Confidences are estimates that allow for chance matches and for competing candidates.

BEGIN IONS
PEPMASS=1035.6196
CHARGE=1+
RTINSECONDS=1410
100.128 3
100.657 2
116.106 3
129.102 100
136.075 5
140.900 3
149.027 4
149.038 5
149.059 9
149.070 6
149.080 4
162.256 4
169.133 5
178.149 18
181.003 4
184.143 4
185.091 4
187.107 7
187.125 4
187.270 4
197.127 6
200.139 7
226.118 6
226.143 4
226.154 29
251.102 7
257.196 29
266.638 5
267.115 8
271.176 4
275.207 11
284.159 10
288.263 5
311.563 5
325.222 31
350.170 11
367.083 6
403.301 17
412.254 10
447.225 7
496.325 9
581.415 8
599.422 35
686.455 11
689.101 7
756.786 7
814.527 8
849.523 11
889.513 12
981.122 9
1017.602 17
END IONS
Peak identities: 275.207 (y2), 403.301 (y3), 599.422 (y5), 686.455 (y6), 849.523 (y7), 187.107 (b2), 350.170 (b3), 889.513 (b8), 129.102 (y1-H2O), 257.196 (y2-H2O), 1017.602 (prec-H2O), 284.159 (int. SPV), 325.222 (int. PVK), 412.254 (int. SPVK), 447.225 (int. VYSP), 136.075 (immonium Y)
Interpretation: SVYSPVKKK - almost certain
Modifications: none
Monoisotopic mass: 1034.6124 Da
Mass error: -0.1 ppm
Backbone bonds with an ion: 6 of 8
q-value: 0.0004
Protein: Nucleoporin NUP42 (NUP42, O15504)
Position in protein: 136-144
Order taken from the database: S1-V2, P5-V6

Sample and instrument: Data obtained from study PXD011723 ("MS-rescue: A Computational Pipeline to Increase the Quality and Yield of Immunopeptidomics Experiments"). Sample species: Homo sapiens. Digestion enzyme: none used. Recorded on Orbitrap Fusion Lumos.